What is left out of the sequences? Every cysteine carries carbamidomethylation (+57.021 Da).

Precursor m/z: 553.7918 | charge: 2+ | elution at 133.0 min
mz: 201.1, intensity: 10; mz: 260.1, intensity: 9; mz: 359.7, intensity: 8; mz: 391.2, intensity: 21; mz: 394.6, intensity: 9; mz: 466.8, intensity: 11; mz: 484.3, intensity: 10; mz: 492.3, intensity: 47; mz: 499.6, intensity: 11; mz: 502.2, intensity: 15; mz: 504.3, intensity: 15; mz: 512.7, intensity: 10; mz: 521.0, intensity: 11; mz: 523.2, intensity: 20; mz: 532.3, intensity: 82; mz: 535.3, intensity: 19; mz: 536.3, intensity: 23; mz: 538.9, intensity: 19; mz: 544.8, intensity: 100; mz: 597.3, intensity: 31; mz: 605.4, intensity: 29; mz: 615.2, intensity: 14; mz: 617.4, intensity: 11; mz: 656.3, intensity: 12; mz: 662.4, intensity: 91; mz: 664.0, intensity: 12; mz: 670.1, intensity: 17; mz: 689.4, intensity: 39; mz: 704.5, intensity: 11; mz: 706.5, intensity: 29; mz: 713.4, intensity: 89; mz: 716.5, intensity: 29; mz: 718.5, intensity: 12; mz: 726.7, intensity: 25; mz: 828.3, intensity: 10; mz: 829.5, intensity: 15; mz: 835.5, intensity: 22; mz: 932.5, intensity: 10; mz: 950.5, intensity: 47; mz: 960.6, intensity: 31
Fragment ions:
  260.1 y2 +LK
  391.2 y3 +M
  492.3 y4 +T
  605.4 y5 +L
  706.5 y6 +T
  835.5 y7 +E
  950.5 y8 +D
  502.2 b4
  615.2 b5 +L
  716.5 b6 +T
  960.6 b8 +ML
  484.3 b4-H2O
  597.3 b5-H2O
  829.5 b7-H2O
  932.5 y8-H2O or a8
  544.8 prec-H2O^2
Possible sequences:
1. [+43.0058]-LDETLTMLK: highly likely
PTMs: carbamylation on the N-terminus | Mass error: +0.1 ppm | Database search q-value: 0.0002 | Source protein: Putative aminopeptidase YsdC (ysdC, P94521) | Protein's organism: Bacillus subtilis | Residues whose order the peaks leave open: none

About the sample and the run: The specimen is from Bacillus subtilis subsp. subtilis str. 168. Conditions of this sample: strain: 168 trp+; material: cells; extract: Lys-C digest; method: LTQ Orbitrap Elite, CID. The fragmentation method was CID. Fragment m/z values are accurate only to about 0.5.